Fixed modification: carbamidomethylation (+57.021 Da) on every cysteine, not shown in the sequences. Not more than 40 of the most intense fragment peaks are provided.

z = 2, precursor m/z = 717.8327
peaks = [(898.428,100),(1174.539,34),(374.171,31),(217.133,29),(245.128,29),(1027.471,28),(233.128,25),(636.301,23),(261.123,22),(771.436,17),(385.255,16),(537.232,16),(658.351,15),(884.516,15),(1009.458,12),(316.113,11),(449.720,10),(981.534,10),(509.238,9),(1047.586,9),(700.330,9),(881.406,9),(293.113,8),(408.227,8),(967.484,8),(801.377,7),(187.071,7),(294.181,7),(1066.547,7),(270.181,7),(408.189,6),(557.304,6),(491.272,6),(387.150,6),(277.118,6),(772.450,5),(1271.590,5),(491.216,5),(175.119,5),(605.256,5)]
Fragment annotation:
217.133 int. PF-28
233.128 a2
245.128 int. PF
261.123 b2
277.118 int. FE
293.113 int. YE
294.181 y2
374.171 int. PFE
408.189 b3
408.227 y3
449.720 y7(2+)
491.216 int. EPTY
509.238 a4
537.232 b4
605.256 int. PTYEN
636.301 y10(2+)
700.330 y5
801.377 y6
881.406 y7-17
898.428 y7
1009.458 y8-18
1027.471 y8
1174.539 y9
1271.590 y10
Best hit: YPFEPTYENFK
Match probability: 99%
Lower-ranked matches: -
Molecular formula: C70H91N13O20
Monoisotopic mass: 1433.6503 Da
Mass error: +0.4 ppm
Matched intensity: 75%
Cleavages seen: 8 of 10
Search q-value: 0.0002
Protein: Probable inorganic carbon transporter subunit DabA (dabA, O67026)
Order not shown by the fragments: Y7-E8, F10-K11

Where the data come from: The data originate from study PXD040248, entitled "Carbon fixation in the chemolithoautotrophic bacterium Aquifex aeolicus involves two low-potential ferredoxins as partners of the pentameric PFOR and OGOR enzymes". Taxon: Aquifex aeolicus. The sample: strain: VF5; material: cells; medium: SME mineral medium with thiosulfate under H2/CO2; time: late exponential phase; extract: total protein extract (5% SDS), S-Trap digestion. Digest: trypsin. Run on Q Exactive, fragmented with HCD.